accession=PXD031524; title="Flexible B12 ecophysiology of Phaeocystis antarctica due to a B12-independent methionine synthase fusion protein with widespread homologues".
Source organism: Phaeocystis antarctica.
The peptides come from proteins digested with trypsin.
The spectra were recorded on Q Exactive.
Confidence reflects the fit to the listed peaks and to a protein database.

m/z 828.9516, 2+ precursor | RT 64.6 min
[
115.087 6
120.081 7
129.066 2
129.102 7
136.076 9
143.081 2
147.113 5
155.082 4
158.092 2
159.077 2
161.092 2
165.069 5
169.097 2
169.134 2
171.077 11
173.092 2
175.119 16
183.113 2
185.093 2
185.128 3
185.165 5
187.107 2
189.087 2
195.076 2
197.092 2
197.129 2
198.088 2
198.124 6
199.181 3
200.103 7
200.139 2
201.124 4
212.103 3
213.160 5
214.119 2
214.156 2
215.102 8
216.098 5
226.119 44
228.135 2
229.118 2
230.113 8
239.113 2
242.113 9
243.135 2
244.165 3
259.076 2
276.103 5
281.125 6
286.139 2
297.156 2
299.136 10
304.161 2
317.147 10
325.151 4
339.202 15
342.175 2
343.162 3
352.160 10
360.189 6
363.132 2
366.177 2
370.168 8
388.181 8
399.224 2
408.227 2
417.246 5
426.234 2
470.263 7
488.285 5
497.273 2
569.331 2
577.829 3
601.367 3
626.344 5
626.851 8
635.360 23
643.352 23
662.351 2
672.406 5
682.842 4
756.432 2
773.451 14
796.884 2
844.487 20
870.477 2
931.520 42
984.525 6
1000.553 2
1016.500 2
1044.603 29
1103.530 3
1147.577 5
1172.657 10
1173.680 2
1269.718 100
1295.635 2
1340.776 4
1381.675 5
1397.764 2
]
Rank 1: STAGAPQLSATALALER
Probability: 99%
PTMs: none
Formula: C70H121N21O25
Calculated monoisotopic mass: 1655.8842 Da
Protein: Uncharacterized protein (PANT1444_LOCUS3508, A0A7S0H9H3)
Residues: 170-186
Species: Phaeocystis antarctica
Assignments:
int. AG: 129.066
int. TA-H2O: 155.082
y1-NH3: 158.092
int. SA: 159.077
a2: 161.092
int. AP: 169.097
b2-H2O: 171.077
int. TA: 173.092
y1: 175.119
int. LS-H2O: 183.113
int. AL: 185.128
b2: 189.087
int. PQ-CO: 198.124
int. AGA: 200.103
int. LS: 201.124
int. TAG-H2O: 212.103
int. PQ: 226.119
int. TAG: 230.113
b3-H2O: 242.113
int. LE: 243.135
int. APQ: 297.156
b4-H2O: 299.136
y2: 304.161
b4: 317.147
int. PQL: 339.202
a5: 360.189
b5-H2O: 370.168
b5: 388.181
y3: 417.246
int. PQLS: 426.234
y4: 488.285
int. PQLSA: 497.273
y11-H2O++: 577.829
y5: 601.367
y12-NH3++: 626.851
y12++: 635.360
y6: 672.406
y7-NH3: 756.432
y7: 773.451
y8: 844.487
y9: 931.520
y10: 1044.603
y11: 1172.657
y12: 1269.718
y14: 1397.764